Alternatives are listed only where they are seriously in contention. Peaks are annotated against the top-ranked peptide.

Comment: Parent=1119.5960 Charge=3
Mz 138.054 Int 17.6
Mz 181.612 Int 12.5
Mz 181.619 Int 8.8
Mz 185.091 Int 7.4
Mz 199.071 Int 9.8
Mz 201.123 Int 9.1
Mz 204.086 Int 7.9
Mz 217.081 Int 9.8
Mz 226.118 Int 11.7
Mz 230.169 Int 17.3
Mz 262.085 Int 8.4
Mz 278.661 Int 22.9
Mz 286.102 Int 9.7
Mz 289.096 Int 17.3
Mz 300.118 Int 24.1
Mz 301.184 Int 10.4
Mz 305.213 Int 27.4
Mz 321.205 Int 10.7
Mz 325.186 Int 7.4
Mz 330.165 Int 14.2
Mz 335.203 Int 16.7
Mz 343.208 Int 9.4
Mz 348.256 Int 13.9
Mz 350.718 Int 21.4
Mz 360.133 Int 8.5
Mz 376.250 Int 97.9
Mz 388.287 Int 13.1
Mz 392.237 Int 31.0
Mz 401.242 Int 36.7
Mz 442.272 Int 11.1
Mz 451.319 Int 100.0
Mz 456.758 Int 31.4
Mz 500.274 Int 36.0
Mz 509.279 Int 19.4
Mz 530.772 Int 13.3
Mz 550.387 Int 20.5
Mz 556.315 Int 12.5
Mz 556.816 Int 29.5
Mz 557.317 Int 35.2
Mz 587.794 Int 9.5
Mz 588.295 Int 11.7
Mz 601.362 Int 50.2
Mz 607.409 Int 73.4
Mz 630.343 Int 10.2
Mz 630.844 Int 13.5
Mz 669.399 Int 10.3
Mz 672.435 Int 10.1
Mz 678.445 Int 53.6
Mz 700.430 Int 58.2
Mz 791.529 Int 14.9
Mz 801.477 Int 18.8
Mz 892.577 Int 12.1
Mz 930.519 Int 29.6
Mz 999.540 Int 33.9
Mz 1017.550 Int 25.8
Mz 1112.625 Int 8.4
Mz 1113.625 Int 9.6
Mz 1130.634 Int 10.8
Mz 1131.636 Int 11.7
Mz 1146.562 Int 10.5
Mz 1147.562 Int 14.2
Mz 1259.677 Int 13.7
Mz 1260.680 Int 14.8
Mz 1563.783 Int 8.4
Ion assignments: 451.319 = y1+ +K[+304.2071], 550.387 = y2+ +V, 607.409 = y3+ +G, 678.445 = y4+ +A, 791.529 = y5+ +L, 892.577 = y6+ +T, 376.250 = b1+ +[+304.2071]-A, 601.362 = b3+ +PQ, 700.430 = b4+ +V, 801.477 = b5+ +T, 930.519 = b6+ +E, 1017.550 = b7+ +S, 1130.634 = b8+ +I, 1259.677 = b9+ +E, 999.540 = b7-H2O+, 1112.625 = b8-H2O+, 348.256 = a1+, 672.435 = a4+, 199.071 = ES-H2O internal, 201.123 = VT internal, 217.081 = ES internal, 226.118 = PQ internal, 262.085 = TC[+57.0215] internal, 289.096 = C[+57.0215]Q internal, 325.186 = PQV internal, 330.165 = VTE internal, 360.133 = C[+57.0215]QA internal, 305.213 = cleaved tag, 1113.625 = b8-H2O+ isotope, 1131.636 = b8+ isotope, 1260.680 = b9+ isotope
First choice: [+304.2071]-APQVTESIESSELVTTC[+57.0215]QAETLAGVK[+304.2071]
Probability: 0.99
PTMs: a TMTpro tag on the N-terminus, carbamidomethylation on C17 and a TMTpro tag on K26
Formula: C131[13C]14H244N32[15N]4O51S
Monoisotopic mass: 3355.7678 Da
Matched intensity: 59%
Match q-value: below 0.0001
From protein: A-kinase anchor protein 12 (AKAP12, Q02952)
Residues: 1123-1148
Taxon: Homo sapiens
Residues whose order the peaks leave open: P2-Q3, S10-E20

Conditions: The biological material was derived from Homo sapiens. Sample details: strain: RPE1; material: cells; tmt mix: wild type and Cdh1 mutant, barasertib and untreated. Enzymatic digestion was performed using trypsin. The instrument in this experiment was Orbitrap Eclipse; ions were fragmented by HCD.